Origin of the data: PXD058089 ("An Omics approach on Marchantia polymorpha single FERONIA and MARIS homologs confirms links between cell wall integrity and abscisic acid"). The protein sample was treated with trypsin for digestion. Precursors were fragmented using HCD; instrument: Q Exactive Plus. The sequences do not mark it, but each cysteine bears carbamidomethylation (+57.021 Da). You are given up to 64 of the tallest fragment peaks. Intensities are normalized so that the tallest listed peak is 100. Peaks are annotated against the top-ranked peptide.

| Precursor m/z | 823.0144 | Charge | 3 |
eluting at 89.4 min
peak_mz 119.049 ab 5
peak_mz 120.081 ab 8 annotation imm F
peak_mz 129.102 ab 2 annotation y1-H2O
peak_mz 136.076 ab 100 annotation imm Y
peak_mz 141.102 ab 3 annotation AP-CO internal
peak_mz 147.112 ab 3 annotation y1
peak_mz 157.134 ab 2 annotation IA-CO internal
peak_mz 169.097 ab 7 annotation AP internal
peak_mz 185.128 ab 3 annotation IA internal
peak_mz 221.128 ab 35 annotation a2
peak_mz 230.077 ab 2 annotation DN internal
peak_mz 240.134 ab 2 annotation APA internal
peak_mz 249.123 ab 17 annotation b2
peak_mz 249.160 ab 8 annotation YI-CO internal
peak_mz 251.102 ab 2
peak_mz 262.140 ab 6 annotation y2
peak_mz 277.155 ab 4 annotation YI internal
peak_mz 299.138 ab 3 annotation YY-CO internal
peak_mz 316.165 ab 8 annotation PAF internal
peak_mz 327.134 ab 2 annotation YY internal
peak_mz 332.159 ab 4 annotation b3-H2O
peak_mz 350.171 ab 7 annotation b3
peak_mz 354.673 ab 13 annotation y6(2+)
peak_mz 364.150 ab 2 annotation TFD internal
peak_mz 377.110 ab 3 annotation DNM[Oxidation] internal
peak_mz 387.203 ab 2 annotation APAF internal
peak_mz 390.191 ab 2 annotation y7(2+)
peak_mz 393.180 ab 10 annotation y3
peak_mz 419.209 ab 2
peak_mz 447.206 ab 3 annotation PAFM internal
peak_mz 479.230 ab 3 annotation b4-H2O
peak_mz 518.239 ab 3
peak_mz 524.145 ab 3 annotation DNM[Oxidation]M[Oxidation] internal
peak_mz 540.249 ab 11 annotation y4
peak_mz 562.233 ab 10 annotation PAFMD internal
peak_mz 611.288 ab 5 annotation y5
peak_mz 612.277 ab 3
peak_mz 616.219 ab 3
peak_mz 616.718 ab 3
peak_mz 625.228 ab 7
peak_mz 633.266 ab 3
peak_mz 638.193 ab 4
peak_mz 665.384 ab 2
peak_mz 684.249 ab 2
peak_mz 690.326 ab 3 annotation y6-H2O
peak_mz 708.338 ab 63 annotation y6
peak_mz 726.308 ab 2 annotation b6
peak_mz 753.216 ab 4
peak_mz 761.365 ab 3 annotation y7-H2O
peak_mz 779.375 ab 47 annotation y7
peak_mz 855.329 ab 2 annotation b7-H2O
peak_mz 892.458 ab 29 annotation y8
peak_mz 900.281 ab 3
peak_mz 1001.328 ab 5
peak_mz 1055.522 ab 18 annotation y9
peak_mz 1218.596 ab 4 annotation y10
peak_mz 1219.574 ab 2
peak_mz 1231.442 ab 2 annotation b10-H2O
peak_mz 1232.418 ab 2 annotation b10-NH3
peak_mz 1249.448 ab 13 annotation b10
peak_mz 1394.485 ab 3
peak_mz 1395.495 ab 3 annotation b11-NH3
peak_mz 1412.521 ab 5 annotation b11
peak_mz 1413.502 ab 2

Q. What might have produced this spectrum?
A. TFTFDNM[Oxidation]M[Oxidation]NDYYIAPAFMDK
Confidence: 0.99
Competing matches: nothing close

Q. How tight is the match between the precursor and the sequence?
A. With a calculated m/z of 823.0145, the error comes to -0.2 ppm.

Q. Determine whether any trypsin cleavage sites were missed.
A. There are none.